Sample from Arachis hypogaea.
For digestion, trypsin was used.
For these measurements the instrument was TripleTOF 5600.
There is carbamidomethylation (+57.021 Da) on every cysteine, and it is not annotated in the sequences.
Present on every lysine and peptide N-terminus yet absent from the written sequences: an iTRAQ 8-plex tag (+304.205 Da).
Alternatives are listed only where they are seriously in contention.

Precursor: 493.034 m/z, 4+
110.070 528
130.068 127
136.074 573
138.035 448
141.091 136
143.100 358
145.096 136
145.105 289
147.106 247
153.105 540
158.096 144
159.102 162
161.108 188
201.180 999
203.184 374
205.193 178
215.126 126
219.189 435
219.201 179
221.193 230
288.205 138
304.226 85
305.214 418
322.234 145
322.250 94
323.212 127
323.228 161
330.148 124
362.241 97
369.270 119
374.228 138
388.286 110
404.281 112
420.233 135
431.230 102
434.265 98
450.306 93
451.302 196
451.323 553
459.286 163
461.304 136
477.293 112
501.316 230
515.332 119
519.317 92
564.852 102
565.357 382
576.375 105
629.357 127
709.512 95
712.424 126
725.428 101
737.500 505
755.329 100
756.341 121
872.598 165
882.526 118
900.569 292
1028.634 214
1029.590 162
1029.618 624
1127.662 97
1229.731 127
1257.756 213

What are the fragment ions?
136.074 -> imm Y; 451.323 -> y1; 564.852 -> b4²⁺; 565.357 -> y2; 629.357 -> b5²⁺; 709.512 -> a1; 712.424 -> y3; 737.500 -> b1; 872.598 -> a2; 900.569 -> b2; 1029.618 -> b3

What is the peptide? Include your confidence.
KYEVEFNK - 0.99

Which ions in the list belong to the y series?
y1, y2 and y3.

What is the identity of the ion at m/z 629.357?
The ion observed at m/z 629.357 is b5²⁺. It represents the first 5 residues (KYEVE), charge 2+.

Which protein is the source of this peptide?
poly(A)-specific ribonuclease (Ahy_A06g030722, A0A445CX71), residues 355 to 362 (shared; other genes: 4).

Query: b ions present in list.
b1, b2, b3, b4 and b5.